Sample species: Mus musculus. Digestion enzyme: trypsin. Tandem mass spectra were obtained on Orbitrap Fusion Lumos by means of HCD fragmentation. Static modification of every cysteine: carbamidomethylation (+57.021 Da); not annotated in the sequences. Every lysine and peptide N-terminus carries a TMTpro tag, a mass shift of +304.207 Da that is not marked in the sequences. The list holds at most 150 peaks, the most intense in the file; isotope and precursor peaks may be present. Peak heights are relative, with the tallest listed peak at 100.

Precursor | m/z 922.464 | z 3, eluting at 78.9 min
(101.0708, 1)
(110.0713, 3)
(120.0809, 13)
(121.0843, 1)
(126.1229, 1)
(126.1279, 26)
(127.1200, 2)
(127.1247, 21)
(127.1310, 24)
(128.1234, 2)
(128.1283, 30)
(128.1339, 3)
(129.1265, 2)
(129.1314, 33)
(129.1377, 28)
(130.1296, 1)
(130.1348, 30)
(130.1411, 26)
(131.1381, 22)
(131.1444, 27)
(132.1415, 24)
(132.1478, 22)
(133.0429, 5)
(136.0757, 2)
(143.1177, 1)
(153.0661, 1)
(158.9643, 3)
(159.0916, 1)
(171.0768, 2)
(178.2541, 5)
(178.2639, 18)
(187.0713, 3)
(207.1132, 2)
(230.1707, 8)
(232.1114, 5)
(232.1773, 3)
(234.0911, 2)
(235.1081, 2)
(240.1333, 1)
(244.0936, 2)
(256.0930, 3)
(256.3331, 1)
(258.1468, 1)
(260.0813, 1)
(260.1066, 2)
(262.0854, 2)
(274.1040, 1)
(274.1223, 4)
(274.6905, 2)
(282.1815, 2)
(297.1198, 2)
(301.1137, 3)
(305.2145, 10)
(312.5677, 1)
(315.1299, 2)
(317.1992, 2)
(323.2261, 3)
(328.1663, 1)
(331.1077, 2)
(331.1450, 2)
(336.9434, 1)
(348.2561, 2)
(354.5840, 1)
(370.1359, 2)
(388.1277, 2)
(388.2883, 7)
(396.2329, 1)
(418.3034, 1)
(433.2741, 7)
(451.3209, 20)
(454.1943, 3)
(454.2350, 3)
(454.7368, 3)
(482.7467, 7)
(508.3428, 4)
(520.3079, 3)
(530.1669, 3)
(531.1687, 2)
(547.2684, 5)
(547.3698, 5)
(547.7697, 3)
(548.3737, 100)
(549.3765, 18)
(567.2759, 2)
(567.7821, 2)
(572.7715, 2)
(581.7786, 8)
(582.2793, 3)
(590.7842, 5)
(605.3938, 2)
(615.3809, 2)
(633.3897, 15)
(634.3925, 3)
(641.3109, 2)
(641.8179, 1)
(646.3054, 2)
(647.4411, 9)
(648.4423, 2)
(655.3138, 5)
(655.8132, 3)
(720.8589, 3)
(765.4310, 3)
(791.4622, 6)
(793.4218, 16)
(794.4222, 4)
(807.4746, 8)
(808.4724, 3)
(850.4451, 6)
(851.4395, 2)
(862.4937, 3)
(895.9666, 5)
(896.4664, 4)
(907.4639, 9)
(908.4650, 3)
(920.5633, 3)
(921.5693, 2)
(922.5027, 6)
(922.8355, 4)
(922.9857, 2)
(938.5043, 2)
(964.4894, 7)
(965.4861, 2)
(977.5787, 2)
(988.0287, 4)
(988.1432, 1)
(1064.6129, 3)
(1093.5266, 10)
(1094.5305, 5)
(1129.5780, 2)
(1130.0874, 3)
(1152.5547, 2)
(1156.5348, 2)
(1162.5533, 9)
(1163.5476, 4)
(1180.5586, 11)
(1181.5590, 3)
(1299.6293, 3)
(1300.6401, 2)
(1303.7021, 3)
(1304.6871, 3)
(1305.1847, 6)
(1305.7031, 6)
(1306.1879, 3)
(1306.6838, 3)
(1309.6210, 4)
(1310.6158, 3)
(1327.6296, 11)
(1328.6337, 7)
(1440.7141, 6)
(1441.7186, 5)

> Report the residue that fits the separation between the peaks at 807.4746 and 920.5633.
The separation is 113.0887, consistent with leucine or isoleucine (L/I) at residue mass 113.0841.

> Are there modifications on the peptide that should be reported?
Negative.

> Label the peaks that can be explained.
451.3209 = y1; 548.3737 = y2; 274.6905 = y2++; 647.4411 = y3; 807.4746 = y4; 920.5633 = y5; 977.5787 = y6; 1064.6129 = y7; 433.2741 = b1; 520.3079 = b2; 633.3897 = b3; 793.4218 = b4; 850.4451 = b5; 907.4639 = b6; 964.4894 = b7; 1093.5266 = b8; 1180.5586 = b9; 1327.6296 = b10; 1440.7141 = b11; 615.3809 = b3-H2O; 1162.5533 = b9-H2O; 1309.6210 = b10-H2O; 605.3938 = a3; 765.4310 = a4; 1299.6293 = a10; 187.0713 = int GE; 207.1132 = int SF-CO; 232.1114 = int CV-CO; 234.0911 = int CT-CO; 235.1081 = int SF; 240.1333 = int SGL-H2O; 244.0936 = int GGE; 256.0930 = int GES-H2O; 258.1468 = int SGL; 260.1066 = int CV; 262.0854 = int CT; 274.1040 = int GES; 274.1223 = int LC; 301.1137 = int GGGE; 331.1450 = int LCG; 101.0708 = imm Q; 120.0809 = imm F; 133.0429 = imm C(cam); 305.2145 = cleaved tag; 126.1229 = tag reporter; 126.1279 = tag reporter; 127.1200 = tag reporter; 127.1247 = tag reporter; 127.1310 = tag reporter; 128.1234 = tag reporter; 128.1283 = tag reporter; 128.1339 = tag reporter; 129.1265 = tag reporter; 129.1314 = tag reporter; 129.1377 = tag reporter; 130.1296 = tag reporter; 130.1348 = tag reporter; 130.1411 = tag reporter; 131.1381 = tag reporter; 131.1444 = tag reporter; 132.1415 = tag reporter; 132.1478 = tag reporter; 121.0843 = imm F M+1; 549.3765 = y2 M+1; 634.3925 = b3 M+1; 648.4423 = y3 M+1; 794.4222 = b4 M+1; 808.4724 = y4 M+1; 908.4650 = b6 M+1; 921.5693 = y5 M+1; 965.4861 = b7 M+1; 1094.5305 = b8 M+1; 1163.5476 = b9-H2O M+1; 1181.5590 = b9 M+1; 1300.6401 = a10 M+1; 1310.6158 = b10-H2O M+1; 1328.6337 = b10 M+1; 1441.7186 = b11 M+1

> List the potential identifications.
QSLCGGGESFLCTSGLCVPK, probability 90%

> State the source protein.
Atrial natriuretic peptide-converting enzyme (Corin, Q9Z319), residues 334 to 353.

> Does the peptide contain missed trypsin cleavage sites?
It has none.

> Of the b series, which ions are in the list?
b1, b2, b3, b4, b5, b6, b7, b8, b9, b10 and b11.